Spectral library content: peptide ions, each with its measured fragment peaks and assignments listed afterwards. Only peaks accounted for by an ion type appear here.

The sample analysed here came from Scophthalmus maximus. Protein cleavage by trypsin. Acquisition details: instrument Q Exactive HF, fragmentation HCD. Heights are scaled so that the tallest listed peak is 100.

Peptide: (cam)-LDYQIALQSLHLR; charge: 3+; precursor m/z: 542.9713
<110.071, 3>[Imm-H] <136.075, 19>[Imm-Y] <143.118, 100>[a1] <157.134, 5>[internal IA-CO] <173.129, 6>[internal SL-CO] <175.118, 13>[y1] <185.129, 7>[internal IA] <201.124, 8>[internal SL] <214.156, 8>[internal QI-CO] <242.151, 6>[internal QI]
<251.103, 7>[internal DY-CO] <258.145, 10>[a2] <279.097, 3>[internal DY] <286.140, 20>[b2] <288.204, 7>[y2] <292.129, 15>[internal YQ] <313.191, 4>[y5²⁺] <368.219, 3>[y6-H2O²⁺] <368.707, 2>[y6-NH3²⁺] <405.213, 3>[internal YQI]
<407.154, 9>[internal DYQ] <425.259, 10>[y3] <433.762, 6>[y7²⁺] <449.205, 4>[b3] <469.283, 9>[y8²⁺] <525.822, 10>[y9²⁺] <538.347, 6>[y4] <577.260, 10>[b4] <580.854, 5>[y10-H2O²⁺] <581.345, 13>[y10-NH3²⁺]
<589.858, 3>[y10²⁺] <625.378, 29>[y5] <671.387, 10>[y11²⁺] <690.345, 7>[b5] <728.896, 4>[y12²⁺] <735.417, 2>[y6-H2O] <736.408, 3>[y6-NH3] <753.436, 27>[y6] <761.387, 4>[b6] <866.523, 25>[y7]
<937.561, 32>[y8] <1050.649, 14>[y9]
Posterior probability: 85%

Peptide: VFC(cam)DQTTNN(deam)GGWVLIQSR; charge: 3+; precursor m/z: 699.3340
<120.081, 16>[Imm-F] <133.043, 6>[Imm-C(cam)] <158.092, 4>[y1-NH3] <159.092, 57>[Imm-W] <175.120, 6>[y1] <185.165, 9>[internal VL-CO] <213.160, 5>[internal VL] <216.115, 2>[internal GW-CO] <219.149, 14>[a2] <242.151, 3>[internal IQ]
<244.110, 7>[internal GW] <247.145, 8>[b2] <252.151, 3>[y4²⁺] <262.151, 10>[y2] <276.066, 3>[internal C(cam)D] <308.693, 4>[y5²⁺] <358.228, 2>[y6²⁺] <372.199, 2>[y3-H2O] <390.210, 27>[y3] <404.125, 5>[internal C(cam)DQ]
<407.171, 4>[b3] <416.157, 2>[internal N(deam)GGW] <423.135, 2>[internal FC(cam)D] <503.294, 51>[y4] <505.169, 4>[internal C(cam)DQT] <522.205, 3>[b4] <551.194, 3>[internal FC(cam)DQ] <616.378, 100>[y5] <650.257, 6>[b5] <715.447, 61>[y6]
<733.300, 4>[b6-H2O] <751.306, 6>[b6] <834.346, 3>[b7-H2O] <852.358, 3>[b7] <901.528, 9>[y7] <949.374, 3>[b8-NH3] <958.554, 8>[y8] <966.409, 4>[b8] <1130.599, 9>[y10] <1177.467, 3>[b11-H2O]
<1195.469, 9>[b11] <1244.642, 6>[y11] <1364.538, 3>[b12-NH3] <1381.563, 4>[b12]
Posterior probability: 98%

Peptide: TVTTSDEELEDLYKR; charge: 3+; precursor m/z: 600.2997
<136.076, 32>[Imm-Y] <173.128, 100>[a2] <175.119, 11>[y1] <183.113, 5>[b2-H2O] <201.124, 36>[b2] <203.103, 9>[internal TT] <229.119, 4>[internal DL] <466.281, 3>[y3] <579.357, 4>[y4] <655.327, 4>[y10²⁺]
<694.390, 13>[y5] <698.832, 18>[y11²⁺] <749.364, 14>[y12²⁺] <790.879, 6>[y13-H2O²⁺] <791.386, 6>[y13-H2O²⁺ iso1] <799.880, 49>[y13²⁺] <823.424, 13>[y6] <936.514, 11>[y7] <1065.557, 7>[y8] <1194.614, 3>[y9]
<1309.637, 4>[y10] <1396.670, 8>[y11]
Posterior probability: 90%

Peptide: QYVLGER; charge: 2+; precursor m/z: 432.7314
<112.086, 2>[Imm-R-NH3] <136.076, 7>[Imm-Y] <143.118, 23>[internal LG-CO] <158.091, 3>[y1-NH3] <171.113, 14>[internal LG] <175.119, 17>[y1] <187.071, 1>[internal GE] <264.135, 17>[a2] <274.119, 18>[b2-H2O] <275.101, 2>[b2-NH3]
<287.170, 2>[y5²⁺] <292.129, 5>[b2] <304.158, 4>[y2] <344.153, 4>[y3-NH3] <361.183, 58>[y3] <373.188, 5>[b3-H2O] <374.171, 10>[b3-NH3] <391.195, 3>[b3] <423.728, 100>[prec-H2O²⁺] <457.238, 3>[y4-NH3]
<474.268, 72>[y4] <486.267, 1>[b4-H2O] <556.311, 2>[y5-NH3] <573.335, 65>[y5] <736.402, 13>[y6]
Posterior probability: 99%